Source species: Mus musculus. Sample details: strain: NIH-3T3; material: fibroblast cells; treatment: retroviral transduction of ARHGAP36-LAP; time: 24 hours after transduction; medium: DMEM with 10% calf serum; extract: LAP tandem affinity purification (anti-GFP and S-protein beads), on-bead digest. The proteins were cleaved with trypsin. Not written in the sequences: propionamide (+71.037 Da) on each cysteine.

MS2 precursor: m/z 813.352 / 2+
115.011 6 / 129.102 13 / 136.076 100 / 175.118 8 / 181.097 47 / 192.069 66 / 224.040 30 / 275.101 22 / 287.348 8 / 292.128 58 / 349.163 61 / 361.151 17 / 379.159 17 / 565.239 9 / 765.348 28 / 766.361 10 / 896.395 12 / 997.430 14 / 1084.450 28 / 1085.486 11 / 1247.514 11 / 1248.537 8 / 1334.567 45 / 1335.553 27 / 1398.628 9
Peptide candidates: {"YQSYSTMSITDCR": "99%"}
Modified residues: only the fixed ones | Molecular formula: C67H104N18O25S2 | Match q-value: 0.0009 | Source protein: Ribonuclease pancreatic (RNASE1, P61823) | Position in protein: 99-111 | Observed mass: 1624.689 Da | Residues whose order the peaks leave open: Y1-Q2, Y4-S5, S8-I9, T10-D11
Peak labels:
136.076,immonium Y
175.118,y1+
275.101,b2-NH3+
292.128,b2+
349.163,y2+
361.151,b3-H2O+
379.159,b3+
565.239,y4+
765.348,y6+
896.395,y7+
997.430,y8+
1334.567,y11+